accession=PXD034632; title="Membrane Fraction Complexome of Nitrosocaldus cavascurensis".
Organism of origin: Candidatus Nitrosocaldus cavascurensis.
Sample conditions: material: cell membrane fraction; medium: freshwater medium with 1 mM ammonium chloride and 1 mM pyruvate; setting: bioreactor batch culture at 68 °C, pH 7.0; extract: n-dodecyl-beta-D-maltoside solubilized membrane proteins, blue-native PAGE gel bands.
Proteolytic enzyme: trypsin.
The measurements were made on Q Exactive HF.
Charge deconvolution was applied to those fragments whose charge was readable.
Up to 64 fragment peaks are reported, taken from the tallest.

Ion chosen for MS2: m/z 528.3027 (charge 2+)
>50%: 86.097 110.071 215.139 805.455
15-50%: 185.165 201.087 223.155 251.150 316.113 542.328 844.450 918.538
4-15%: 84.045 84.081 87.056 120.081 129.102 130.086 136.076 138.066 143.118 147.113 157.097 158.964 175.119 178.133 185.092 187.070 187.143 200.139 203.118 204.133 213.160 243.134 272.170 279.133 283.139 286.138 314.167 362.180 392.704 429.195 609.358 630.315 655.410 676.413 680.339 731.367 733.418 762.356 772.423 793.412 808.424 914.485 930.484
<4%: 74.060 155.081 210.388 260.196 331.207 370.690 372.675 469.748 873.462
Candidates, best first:
* HIEFQLIR	98%
Modified residues: none; Chemical formula: C49H78N14O12; Cleavages seen: 4 of 7; Protein: Acetyl-CoA/propionyl-CoA carboxylase, biotin carboxylation subunit (accC, A0A2K5ASZ3); Residues: 209-216; Taxon: Candidatus Nitrosocaldus; Stretches of unproven order: F4-I7
Annotation: 84.045 [immonium E-H2O]; 86.097 [immonium L/I]; 110.071 [immonium H]; 120.081 [immonium F]; 175.119 [y1]; 223.155 [a2]; 251.150 [b2]; 362.180 [b3-H2O]; 676.413 [y5]; 805.455 [y6]; 918.538 [y7]